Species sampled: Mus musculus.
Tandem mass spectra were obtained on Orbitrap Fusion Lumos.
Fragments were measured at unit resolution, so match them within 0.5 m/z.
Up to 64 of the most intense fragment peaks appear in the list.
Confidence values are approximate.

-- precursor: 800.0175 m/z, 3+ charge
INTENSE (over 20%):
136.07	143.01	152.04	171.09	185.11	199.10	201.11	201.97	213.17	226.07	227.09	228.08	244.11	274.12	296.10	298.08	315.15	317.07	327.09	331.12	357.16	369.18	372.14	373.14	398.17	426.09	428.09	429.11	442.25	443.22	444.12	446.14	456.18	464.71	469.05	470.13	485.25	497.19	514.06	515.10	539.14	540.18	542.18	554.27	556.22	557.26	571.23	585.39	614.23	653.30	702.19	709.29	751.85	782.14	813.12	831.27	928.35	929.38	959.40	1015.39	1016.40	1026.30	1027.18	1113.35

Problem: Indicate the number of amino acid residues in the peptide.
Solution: 22 amino acid residues.

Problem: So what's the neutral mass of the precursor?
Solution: 2397.031 Da, from (m/z − 1.00728) × 3.

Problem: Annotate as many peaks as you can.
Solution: 373.14 [y3 +PEK] | 540.18 [y4 +S[Phospho]] | 1026.30 [y8] | 1113.35 [y9 +S] | 143.01 [b2 +AA] | 315.15 [b4 +GD] | 515.10 [b6 +TV] | 614.23 [b7 +V] | 442.25 [y4-H3PO4] | 571.23 [y5-H3PO4] | 702.19 [y6-H3PO4] | 782.14 [y6-H2O] | 831.27 [y7-H3PO4] | 928.35 [y8-H3PO4] | 1015.39 [y9-H3PO4] | 497.19 [b6-H2O] | 709.29 [b8-H2O] | 929.38 [y8-H3PO4 13C] | 1016.40 [y9-H3PO4 13C] | 1027.18 [y8 13C]

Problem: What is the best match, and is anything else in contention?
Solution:
1. AAGDTVVIENSDISPEMES[Phospho]PEK (almost certain)

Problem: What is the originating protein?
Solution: Kinectin (Ktn1, Q61595), residues 1277 to 1298.

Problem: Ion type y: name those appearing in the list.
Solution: y3, y4, y8 and y9.